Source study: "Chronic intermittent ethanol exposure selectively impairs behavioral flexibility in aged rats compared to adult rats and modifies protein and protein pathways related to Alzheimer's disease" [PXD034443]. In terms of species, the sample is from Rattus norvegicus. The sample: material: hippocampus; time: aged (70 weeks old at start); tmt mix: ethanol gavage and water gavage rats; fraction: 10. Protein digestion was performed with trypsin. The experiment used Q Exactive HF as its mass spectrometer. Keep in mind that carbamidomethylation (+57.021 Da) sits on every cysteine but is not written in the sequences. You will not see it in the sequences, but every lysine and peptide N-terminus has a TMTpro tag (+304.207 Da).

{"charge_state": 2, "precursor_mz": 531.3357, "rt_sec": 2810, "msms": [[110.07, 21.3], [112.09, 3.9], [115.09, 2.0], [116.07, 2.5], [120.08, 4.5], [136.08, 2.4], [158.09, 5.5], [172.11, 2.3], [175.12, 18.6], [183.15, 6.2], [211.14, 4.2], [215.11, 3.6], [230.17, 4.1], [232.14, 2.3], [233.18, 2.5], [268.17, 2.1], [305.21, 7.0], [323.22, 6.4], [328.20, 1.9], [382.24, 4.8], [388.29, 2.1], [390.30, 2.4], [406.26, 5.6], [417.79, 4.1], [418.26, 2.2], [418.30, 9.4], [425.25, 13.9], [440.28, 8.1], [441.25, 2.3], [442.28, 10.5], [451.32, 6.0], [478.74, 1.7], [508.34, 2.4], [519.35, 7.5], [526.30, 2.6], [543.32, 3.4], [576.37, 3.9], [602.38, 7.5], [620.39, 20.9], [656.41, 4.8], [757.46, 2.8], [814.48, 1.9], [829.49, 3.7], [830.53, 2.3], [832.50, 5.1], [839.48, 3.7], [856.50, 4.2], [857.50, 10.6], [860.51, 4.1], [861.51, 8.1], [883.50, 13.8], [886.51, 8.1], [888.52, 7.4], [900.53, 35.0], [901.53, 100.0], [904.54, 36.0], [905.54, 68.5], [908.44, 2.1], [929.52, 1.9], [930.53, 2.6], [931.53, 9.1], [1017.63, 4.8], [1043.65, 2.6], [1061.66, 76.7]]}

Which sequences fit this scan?
TLTPLGR (confidence 0.99)

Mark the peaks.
[(112.09, "imm. R-NH3"), (158.09, "y1-NH3"), (175.12, "y1"), (215.11, "y2-NH3"), (232.14, "y2"), (305.21, "tag ion"), (328.20, "y3-NH3"), (406.26, "b1"), (425.25, "y4-NH3"), (442.28, "y4"), (519.35, "b2"), (526.30, "y5-NH3"), (543.32, "y5"), (602.38, "b3-H2O"), (620.39, "b3"), (656.41, "y6"), (830.53, "b5"), (1061.66, "p")]

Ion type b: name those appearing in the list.
b1, b2, b3 and b5.

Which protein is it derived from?
Serine/threonine-protein phosphatase PGAM5, mitochondrial (Pgam5, Q562B5), residues 118 to 124.

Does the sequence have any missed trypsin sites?
No missed cleavages.